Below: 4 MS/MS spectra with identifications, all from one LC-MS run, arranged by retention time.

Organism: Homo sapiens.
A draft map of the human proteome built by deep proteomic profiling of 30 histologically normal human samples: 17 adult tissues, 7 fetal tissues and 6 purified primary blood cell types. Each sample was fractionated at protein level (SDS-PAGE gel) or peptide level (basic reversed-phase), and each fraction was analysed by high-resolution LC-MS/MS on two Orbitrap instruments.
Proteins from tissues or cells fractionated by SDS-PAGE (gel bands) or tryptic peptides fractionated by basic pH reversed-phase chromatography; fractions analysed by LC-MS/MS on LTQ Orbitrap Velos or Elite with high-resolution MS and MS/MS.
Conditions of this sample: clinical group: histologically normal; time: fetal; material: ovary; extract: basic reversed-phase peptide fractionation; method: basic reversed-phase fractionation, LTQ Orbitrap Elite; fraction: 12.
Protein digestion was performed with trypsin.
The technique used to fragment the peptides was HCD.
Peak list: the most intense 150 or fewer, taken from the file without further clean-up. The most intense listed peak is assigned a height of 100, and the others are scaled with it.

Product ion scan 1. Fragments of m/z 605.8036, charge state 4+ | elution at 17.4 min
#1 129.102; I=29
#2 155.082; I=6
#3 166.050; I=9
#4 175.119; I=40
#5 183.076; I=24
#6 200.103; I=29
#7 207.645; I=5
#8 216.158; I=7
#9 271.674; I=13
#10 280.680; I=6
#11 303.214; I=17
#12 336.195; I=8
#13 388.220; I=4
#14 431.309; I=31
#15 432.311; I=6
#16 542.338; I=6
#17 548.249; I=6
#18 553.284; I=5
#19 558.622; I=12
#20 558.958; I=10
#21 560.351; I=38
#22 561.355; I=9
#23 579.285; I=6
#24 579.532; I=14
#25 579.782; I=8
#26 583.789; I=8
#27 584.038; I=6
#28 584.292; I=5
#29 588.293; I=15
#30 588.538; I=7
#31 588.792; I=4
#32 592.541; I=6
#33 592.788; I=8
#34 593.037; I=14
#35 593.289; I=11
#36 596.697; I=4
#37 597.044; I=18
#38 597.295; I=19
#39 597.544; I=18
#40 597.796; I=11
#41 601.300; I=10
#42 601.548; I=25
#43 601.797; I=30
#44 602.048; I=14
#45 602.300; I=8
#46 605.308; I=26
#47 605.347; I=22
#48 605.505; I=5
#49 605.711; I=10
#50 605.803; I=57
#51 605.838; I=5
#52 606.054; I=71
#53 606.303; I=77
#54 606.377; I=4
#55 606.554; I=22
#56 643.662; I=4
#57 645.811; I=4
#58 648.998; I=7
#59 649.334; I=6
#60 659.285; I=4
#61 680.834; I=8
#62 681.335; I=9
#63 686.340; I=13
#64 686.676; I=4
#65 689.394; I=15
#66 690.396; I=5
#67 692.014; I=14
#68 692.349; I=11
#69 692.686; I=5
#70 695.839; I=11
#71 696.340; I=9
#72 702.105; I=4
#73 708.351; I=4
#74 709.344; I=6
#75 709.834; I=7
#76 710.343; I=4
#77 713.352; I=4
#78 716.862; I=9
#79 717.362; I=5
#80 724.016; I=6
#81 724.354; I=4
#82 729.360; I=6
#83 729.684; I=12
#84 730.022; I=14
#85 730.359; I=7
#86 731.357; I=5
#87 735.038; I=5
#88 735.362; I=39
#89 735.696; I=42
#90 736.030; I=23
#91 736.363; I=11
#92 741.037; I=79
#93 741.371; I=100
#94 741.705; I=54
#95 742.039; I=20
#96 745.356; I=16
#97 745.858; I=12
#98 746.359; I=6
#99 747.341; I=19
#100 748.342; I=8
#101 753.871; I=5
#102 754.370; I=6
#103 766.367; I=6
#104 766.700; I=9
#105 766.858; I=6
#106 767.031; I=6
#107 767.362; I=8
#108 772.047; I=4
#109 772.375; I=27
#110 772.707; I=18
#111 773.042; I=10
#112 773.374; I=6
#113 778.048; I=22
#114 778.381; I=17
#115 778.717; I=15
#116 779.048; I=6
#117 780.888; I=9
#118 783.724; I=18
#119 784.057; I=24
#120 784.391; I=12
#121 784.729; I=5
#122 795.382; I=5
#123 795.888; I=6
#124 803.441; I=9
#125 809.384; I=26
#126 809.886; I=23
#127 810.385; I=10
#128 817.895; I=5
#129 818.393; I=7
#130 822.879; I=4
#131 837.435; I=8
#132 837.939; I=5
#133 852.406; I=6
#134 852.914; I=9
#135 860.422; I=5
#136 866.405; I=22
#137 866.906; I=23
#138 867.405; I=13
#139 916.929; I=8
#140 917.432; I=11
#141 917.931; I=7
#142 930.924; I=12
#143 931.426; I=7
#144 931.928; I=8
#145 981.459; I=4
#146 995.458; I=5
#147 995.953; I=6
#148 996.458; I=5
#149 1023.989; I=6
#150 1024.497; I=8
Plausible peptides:
#1 AQFERDLQTRDEQNEEKKR [99%]
Source protein: Myosin-10 (MYH10, P35580) | Taxon: Homo sapiens
What each peak is: y17+++ iso1 at 741.371, y17+++ at 741.037, p++++ iso2 at 606.303, p++++ iso1 at 606.054, p++++ at 605.803, y17+++ iso2 at 741.705, y1+ at 175.119, y4+ at 560.351, y3+ at 431.309, p-NH3++++ iso1 at 601.797, b2+ at 200.103, y12-NH3++ at 772.375, b13++ at 809.384, p-NH3++++ at 601.548, y18+++ iso1 at 784.057, b2-NH3+ at 183.076, b13++ iso1 at 809.886, b14++ iso1 at 866.906, b14++ at 866.405, p++++ iso3 at 606.554, y17+++ iso3 at 742.039, b6+ at 747.341, y18+++ at 783.724, y2+ at 303.214, b12++ at 745.356, y5+ at 689.394, p-NH3++++ iso2 at 602.048, y16+++ at 692.014, y4-H2O++ at 271.674, b14++ iso2 at 867.405, y18+++ iso2 at 784.391, b12++ iso1 at 745.858, y13+++ at 558.622, b15++ at 930.924, y16+++ iso1 at 692.349, y13+++ iso1 at 558.958, p-H2O++++ at 601.300, b13++ iso2 at 810.385, y6+ at 803.441, b11++ iso1 at 681.335, y12++ at 780.888, y4+ iso1 at 561.355, y11++ at 716.862, b11++ at 680.834, y9-H2O++ iso1 at 579.782, y5-H2O++ at 336.195, y13++ at 837.435, b6+ iso1 at 748.342, b15++ iso2 at 931.928, p-NH3++++ iso3 at 602.300, b15++ iso1 at 931.426, y3++ at 216.158, y15+++ at 648.998, y3+ iso1 at 432.311, y15+++ iso1 at 649.334, y4++ at 280.680, b16++ iso1 at 995.953, y9-H2O++ at 579.285, y4-H2O+ at 542.338, internal FERD at 548.249, b12++ iso2 at 746.359, y3-NH3++ at 207.645, y5+ iso1 at 690.396, y11++ iso1 at 717.362, b7+ at 860.422, b16++ at 995.458, b16++ iso2 at 996.458, y18+++ iso3 at 784.729, y16+++ iso2 at 692.686, y13++ iso1 at 837.939, y11-NH3++ at 708.351

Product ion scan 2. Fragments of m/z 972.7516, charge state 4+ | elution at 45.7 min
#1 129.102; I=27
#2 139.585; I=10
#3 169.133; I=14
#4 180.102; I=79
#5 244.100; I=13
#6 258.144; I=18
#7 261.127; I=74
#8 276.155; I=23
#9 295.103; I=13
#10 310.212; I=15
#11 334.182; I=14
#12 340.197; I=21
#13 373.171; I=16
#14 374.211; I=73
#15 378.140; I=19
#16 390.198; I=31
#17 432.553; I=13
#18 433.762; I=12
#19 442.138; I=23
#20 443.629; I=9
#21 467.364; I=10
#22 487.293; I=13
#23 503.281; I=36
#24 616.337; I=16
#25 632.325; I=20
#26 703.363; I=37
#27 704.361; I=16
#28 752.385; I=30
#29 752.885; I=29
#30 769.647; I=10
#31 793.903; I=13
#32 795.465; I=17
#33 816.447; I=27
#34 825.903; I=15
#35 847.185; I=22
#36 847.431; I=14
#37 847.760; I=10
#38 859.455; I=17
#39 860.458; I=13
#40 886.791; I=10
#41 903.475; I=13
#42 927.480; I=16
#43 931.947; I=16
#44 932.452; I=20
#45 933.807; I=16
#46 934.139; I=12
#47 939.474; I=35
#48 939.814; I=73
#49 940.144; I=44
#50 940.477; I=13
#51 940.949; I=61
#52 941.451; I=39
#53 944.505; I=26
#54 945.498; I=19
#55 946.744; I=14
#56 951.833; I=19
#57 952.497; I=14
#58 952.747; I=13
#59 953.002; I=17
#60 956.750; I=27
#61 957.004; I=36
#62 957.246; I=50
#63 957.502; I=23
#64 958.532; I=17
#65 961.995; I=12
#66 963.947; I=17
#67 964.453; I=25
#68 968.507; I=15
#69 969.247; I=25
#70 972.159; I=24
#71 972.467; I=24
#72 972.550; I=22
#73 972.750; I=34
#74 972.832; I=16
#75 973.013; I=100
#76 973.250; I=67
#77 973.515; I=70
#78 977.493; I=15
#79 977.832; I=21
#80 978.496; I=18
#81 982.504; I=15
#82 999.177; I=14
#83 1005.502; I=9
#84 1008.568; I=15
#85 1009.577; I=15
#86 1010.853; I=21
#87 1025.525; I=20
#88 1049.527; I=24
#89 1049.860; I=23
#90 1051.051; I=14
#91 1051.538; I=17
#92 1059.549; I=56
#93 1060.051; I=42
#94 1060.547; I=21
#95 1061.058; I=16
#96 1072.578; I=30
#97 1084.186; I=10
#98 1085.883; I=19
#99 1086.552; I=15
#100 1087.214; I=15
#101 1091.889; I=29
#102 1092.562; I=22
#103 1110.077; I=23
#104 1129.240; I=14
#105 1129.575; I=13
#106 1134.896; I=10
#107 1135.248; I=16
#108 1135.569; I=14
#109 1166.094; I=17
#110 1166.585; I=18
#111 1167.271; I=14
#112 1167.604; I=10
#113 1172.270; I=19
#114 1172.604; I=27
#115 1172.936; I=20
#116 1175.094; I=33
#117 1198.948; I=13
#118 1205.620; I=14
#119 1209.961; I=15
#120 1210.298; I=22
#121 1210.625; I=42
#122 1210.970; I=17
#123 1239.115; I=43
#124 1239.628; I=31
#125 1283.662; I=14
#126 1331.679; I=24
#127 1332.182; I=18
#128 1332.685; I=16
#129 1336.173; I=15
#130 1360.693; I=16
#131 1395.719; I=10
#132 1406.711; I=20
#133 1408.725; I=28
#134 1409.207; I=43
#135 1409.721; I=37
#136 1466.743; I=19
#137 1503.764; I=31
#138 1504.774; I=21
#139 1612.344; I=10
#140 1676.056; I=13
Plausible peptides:
#1 LM(ox)LLEKDVNPGGKEETPGQRPAVTETHQLAELNEK [99%]
Source protein: Serine/arginine repetitive matrix protein 2 (SRRM2, Q9UQ35) | Taxon: Homo sapiens
What each peak is: b2+ at 261.127, y26+++ iso1 at 939.814, b3+ at 374.211, y19++ at 1059.549, p-CH4SO++++ iso2 at 957.246, y26+++ iso2 at 940.144, y22++ at 1239.115, y19++ iso1 at 1060.051, y33+++ iso2 at 1210.625, y6+ at 703.363, y4+ at 503.281, p-CH4SO++++ iso1 at 957.004, y26+++ at 939.474, p++++ at 972.750, y3+ at 390.198, b9+ at 1072.578, y26++ at 1408.725, y1-H2O+ at 129.102, p-CH4SO++++ at 956.750, y32+++ iso1 at 1172.604, y7+ at 816.447, y8+ at 944.505, y24++ at 1331.679, y20++ at 1110.077, p-CH4SO++++ iso3 at 957.502, y2+ at 276.155, y33+++ iso1 at 1210.298, internal PGGK at 340.197, y27+++ iso1 at 977.832, y19++ iso2 at 1060.547, y32+++ iso2 at 1172.936, y5+ at 632.325, y32+++ at 1172.270, y2-H2O+ at 258.144, y24++ iso1 at 1332.182, b7-CH4SO+ at 795.465, b8+ at 958.532, b7+ at 859.455, y21-NH3++ at 1166.094, y33+++ iso3 at 1210.970, y6+ iso1 at 704.361, y3-NH3+ at 373.171, y8-NH3+ at 927.480, y19++ iso3 at 1061.058, b5+ at 616.337, y24++ iso2 at 1332.685, y27+++ at 977.493, b9-CH4SO+ iso1 at 1009.577, b3-CH4SO+ at 310.212, b9-CH4SO+ at 1008.568, p-NH3++++ at 968.507, y33+++ at 1209.961, y17++ at 982.504, y19-NH3++ at 1051.051, b31+++ at 1129.240, b12+ at 1283.662, b31+++ iso1 at 1129.575, b4+ at 487.293, y26+++ iso3 at 940.477, b7+ iso1 at 860.458, b26-NH3++ at 1395.719

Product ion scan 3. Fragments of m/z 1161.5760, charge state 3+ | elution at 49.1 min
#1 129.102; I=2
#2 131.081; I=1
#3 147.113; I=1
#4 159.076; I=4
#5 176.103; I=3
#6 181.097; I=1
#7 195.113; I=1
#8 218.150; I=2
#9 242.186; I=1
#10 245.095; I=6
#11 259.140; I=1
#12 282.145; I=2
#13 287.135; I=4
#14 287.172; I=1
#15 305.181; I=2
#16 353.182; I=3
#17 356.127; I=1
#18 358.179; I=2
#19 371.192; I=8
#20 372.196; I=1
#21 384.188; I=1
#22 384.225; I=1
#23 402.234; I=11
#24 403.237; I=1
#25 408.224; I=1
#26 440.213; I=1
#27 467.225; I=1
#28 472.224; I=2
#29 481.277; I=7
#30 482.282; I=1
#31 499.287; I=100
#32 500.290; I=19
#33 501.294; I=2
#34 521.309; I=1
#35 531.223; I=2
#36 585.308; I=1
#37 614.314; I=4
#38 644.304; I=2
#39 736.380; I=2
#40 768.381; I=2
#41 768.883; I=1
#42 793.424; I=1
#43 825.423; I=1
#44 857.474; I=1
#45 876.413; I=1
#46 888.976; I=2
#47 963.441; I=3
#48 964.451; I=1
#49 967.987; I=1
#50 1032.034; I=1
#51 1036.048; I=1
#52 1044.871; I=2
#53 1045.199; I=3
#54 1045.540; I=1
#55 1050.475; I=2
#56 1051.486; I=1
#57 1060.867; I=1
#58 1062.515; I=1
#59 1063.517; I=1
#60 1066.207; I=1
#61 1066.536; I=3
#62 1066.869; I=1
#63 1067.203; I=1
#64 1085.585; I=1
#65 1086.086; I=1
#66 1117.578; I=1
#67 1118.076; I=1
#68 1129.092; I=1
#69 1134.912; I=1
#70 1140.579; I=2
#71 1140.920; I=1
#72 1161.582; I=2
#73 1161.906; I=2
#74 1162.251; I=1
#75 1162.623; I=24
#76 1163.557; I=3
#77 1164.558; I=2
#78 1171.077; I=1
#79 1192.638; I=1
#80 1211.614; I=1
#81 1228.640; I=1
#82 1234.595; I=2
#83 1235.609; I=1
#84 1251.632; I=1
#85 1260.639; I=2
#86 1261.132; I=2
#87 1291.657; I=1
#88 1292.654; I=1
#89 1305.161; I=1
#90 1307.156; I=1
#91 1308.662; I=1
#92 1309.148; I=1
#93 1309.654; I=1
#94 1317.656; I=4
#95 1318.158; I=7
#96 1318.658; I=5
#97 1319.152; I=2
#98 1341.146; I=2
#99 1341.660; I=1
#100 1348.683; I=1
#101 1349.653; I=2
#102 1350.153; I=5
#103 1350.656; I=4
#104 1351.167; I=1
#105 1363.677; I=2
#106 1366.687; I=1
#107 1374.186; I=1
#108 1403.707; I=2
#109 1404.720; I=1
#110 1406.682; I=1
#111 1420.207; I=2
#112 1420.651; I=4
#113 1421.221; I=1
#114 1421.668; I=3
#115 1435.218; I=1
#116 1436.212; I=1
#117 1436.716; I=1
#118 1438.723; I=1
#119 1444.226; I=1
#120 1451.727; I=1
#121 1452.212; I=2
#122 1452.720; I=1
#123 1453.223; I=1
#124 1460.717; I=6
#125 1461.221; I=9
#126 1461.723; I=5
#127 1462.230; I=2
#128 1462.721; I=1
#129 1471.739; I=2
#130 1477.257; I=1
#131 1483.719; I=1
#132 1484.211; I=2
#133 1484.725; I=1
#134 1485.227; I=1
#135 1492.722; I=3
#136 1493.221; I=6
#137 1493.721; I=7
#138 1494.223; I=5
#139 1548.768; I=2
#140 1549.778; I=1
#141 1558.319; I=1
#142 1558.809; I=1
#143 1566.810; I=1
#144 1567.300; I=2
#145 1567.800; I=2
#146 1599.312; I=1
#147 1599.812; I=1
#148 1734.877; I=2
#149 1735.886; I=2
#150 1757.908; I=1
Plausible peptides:
#1 TGQPM(ox)INLYTDRETGKLKGEATVSFDDPPSAK [99%]
Source protein: RNA-binding protein FUS (FUS, P35637) | Taxon: Homo sapiens
What each peak is: y5+ at 499.287, y5+ iso1 at 500.290, y4+ at 402.234, y5-H2O+ at 481.277, b27++ iso2 at 1493.721, b27++ iso1 at 1493.221, internal PM(ox) at 245.095, b27++ iso3 at 1494.223, b3+ at 287.135, y6+ at 614.314, y14+ at 1420.651, b2+ at 159.076, y11+ at 1163.557, internal PPSA at 353.182, b27++ at 1492.722, y9+ at 963.441, y2+ at 218.150, y5+ iso2 at 501.294, internal PM(ox)I at 358.179, b23++ at 1260.639, internal PPS at 282.145, internal PM(ox)IN at 472.224, b5+ at 531.223, y1-H2O+ at 129.102, y12+ at 1234.595, b23++ iso1 at 1261.132, y26++ at 1420.207, y11+ iso1 at 1164.558, b27-H2O++ iso1 at 1484.211, b6+ at 644.304, p+++ at 1161.582, y3+ at 305.181, y8+ at 876.413, y4+ iso1 at 403.237, b17++ at 967.987, y1+ at 147.113, y10+ at 1062.515, y9+ iso1 at 964.451, y3-H2O+ at 287.172, y12+ iso1 at 1235.609, internal PP at 195.113, y10+ iso1 at 1063.517, b4+ at 384.188, b27-H2O++ iso3 at 1485.227, internal PM(ox)INL at 585.308, b27-H2O++ iso2 at 1484.725, y5-H2O+ iso1 at 482.282, internal KL at 242.186, b5-CH4SO+ at 467.225, y4-H2O+ at 384.225, b23-H2O++ at 1251.632, a3+ at 259.140, b27-H2O++ at 1483.719, a2+ at 131.081, b18++ at 1032.034

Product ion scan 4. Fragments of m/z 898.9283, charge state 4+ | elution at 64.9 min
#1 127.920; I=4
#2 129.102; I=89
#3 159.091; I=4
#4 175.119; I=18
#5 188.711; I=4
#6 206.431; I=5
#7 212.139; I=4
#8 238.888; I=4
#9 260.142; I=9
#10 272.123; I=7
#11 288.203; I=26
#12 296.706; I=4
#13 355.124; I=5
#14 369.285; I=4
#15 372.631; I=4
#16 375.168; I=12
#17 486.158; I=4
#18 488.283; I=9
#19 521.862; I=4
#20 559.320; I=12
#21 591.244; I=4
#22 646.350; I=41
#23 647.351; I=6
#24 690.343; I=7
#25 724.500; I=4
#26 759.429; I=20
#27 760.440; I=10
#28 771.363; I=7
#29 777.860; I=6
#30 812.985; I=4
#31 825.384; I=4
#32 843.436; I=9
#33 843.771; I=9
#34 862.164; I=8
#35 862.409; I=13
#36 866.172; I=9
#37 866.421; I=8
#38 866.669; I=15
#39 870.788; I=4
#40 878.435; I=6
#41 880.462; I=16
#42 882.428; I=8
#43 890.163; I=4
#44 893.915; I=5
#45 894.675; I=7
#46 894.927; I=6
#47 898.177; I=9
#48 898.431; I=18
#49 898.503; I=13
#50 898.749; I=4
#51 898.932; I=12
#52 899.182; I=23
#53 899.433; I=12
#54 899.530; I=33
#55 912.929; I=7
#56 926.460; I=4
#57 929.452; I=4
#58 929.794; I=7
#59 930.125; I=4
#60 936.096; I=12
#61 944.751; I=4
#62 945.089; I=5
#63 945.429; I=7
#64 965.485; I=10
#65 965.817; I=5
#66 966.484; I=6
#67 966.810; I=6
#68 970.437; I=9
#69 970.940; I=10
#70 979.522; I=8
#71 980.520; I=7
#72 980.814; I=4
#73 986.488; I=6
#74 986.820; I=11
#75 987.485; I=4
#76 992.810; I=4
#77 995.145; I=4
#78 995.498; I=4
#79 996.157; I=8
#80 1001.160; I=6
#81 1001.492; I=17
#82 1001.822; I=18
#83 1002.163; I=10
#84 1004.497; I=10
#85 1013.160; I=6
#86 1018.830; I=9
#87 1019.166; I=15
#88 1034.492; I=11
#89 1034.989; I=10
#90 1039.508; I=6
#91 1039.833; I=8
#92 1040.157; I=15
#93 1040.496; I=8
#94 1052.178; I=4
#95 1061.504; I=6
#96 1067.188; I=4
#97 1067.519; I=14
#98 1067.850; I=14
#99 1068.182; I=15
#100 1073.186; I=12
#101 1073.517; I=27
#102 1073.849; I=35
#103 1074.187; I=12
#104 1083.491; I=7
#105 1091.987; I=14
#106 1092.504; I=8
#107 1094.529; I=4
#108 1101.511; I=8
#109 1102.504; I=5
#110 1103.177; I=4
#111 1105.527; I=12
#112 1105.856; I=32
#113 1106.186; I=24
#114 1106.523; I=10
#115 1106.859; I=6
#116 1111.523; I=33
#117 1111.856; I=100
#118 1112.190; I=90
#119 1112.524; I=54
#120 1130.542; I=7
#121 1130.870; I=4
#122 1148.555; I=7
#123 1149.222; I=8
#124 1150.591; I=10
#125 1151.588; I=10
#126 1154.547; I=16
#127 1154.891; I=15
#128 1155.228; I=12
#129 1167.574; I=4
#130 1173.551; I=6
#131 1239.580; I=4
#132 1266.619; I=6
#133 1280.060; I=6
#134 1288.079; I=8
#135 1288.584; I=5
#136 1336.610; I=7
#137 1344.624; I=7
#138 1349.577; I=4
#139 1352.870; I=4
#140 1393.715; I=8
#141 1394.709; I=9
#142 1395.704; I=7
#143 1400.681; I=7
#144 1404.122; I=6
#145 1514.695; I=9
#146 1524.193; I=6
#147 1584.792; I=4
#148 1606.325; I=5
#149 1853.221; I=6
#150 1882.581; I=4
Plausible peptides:
#1 MKDTDSEEEIREAFRVFDKDGN(deam)GYISAAELR [90%]
#2 MKDTDSEEEIREAFRVFDKDGNGYISAAELR selected as M+1 [5%]
The extra dalton could be deamidation or an isotope peak.
What each peak is (best match): y29+++ at 1111.856, y29+++ iso1 at 1112.190, y29+++ iso2 at 1112.524, y6+ at 646.350, y28+++ iso1 at 1073.849, y28+++ at 1073.517, y2+ at 288.203, p++++ iso1 at 899.182, y7+ at 759.429, y1+ at 175.119, y26+++ iso1 at 1001.822, y26+++ at 1001.492, y30+++ at 1154.547, y30++++ iso2 at 866.669, y30+++ iso1 at 1154.891, y5+ at 559.320, p++++ at 898.932, b3+ at 375.168, y28+++ iso2 at 1074.187, y30+++ iso2 at 1155.228, p++++ iso2 at 899.433, y26+++ iso2 at 1002.163, y22+++ at 843.436, y13+ at 1394.709, b2+ at 260.142, y22+++ iso1 at 843.771, y30++++ at 866.172, y4+ at 488.283, y9+ at 979.522, y30++++ iso1 at 866.421, y24++ at 1393.715, p-NH3++++ at 894.675, y24+++ iso1 at 929.794, y13+ iso1 at 1395.704, internal AAE at 272.123, y9+ iso1 at 980.520, y16++ at 878.435, p-NH3++++ iso1 at 894.927, y6+ iso1 at 647.351, y12+ at 1266.619, b5+ at 591.244, y24+++ iso2 at 930.125, y24+++ at 929.452, y10+ at 1094.529